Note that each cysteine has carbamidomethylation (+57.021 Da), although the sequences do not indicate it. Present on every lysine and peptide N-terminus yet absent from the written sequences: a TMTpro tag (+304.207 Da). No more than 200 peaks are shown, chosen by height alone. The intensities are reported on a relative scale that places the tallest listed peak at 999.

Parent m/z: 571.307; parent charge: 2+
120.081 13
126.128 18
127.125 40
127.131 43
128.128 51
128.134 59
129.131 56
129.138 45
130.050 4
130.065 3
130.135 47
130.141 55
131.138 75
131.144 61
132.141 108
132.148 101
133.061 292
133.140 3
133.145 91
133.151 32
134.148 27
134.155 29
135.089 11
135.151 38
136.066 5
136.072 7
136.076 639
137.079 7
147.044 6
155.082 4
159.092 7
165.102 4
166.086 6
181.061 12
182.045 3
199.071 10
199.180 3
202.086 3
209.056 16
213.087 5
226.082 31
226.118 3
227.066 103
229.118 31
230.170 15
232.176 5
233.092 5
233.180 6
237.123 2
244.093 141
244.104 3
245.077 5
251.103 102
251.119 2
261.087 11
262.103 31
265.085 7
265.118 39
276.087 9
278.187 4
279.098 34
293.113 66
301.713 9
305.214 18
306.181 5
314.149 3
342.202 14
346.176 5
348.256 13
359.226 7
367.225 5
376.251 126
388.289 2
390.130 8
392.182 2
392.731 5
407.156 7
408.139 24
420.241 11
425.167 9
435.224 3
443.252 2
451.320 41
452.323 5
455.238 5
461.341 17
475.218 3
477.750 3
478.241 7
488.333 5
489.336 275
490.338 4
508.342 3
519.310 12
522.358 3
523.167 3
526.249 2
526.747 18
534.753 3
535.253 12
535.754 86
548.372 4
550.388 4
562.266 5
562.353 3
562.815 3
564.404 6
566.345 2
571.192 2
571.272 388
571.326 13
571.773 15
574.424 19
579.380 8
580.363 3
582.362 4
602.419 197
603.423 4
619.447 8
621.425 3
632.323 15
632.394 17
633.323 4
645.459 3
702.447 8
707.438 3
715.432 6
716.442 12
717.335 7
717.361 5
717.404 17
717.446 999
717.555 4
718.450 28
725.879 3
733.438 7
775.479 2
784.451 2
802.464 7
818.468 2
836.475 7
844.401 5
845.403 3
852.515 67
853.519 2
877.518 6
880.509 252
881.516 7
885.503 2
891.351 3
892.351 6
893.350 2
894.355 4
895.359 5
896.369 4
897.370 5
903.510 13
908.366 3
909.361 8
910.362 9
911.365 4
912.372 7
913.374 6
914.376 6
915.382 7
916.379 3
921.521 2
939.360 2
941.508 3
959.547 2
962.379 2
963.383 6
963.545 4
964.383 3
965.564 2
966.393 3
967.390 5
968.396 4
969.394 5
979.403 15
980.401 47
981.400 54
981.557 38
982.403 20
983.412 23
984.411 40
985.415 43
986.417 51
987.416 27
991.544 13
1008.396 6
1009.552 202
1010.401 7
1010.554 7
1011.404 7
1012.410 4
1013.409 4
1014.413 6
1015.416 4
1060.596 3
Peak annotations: 262.103 (y2), 425.167 (y3), 376.251 (b1), 489.336 (b2), 602.419 (b3), 717.446 (b4), 880.509 (b5), 1009.552 (b6), 244.093 (y2-H2O), 245.077 (y2-NH3), 407.156 (y3-H2O), 408.139 (y3-NH3), 523.167 (y4-NH3), 991.544 (b6-H2O), 348.256 (a1), 461.341 (a2), 574.424 (a3), 852.515 (a5), 981.557 (a6), 229.118 (ID internal), 251.103 (DY-CO internal), 265.118 (YE-CO internal), 279.098 (DY internal), 293.113 (YE internal), 342.202 (LID internal), 392.182 (IDY internal), 136.076 (immonium Y), 305.214 (whole tag), 126.128 (tag reporter), 127.125 (tag reporter), 127.131 (tag reporter), 128.128 (tag reporter), 128.134 (tag reporter), 129.131 (tag reporter), 129.138 (tag reporter), 130.135 (tag reporter), 130.141 (tag reporter), 131.138 (tag reporter), 131.144 (tag reporter), 132.141 (tag reporter), 132.148 (tag reporter), 133.140 (tag reporter), 133.145 (tag reporter), 133.151 (tag reporter), 134.148 (tag reporter), 134.155 (tag reporter), 135.151 (tag reporter), 137.079 (immonium Y M+1), 490.338 (b2 M+1), 603.423 (b3 M+1), 718.450 (b4 M+1), 853.519 (a5 M+1), 881.516 (b5 M+1), 1010.554 (b6 M+1)
Matches:
#1 ALIDYEN - very high
Chemical formula: C45[13C]7H81N9[15N]2O17; Theoretical neutral mass: 1140.5987 Da; Bonds covered: 6 of 6; Protein match: Sorting nexin-5 (Snx5, Q9D8U8); Species: Mus musculus; Order not shown by the fragments: none

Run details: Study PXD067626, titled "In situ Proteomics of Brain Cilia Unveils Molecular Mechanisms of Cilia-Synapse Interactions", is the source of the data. Species of origin: Mus musculus. The sample: extract: streptavidin-enriched biotinylated proteins; fraction: fraction 3. Cleavage enzyme: trypsin. MS2 fragmentation method: HCD.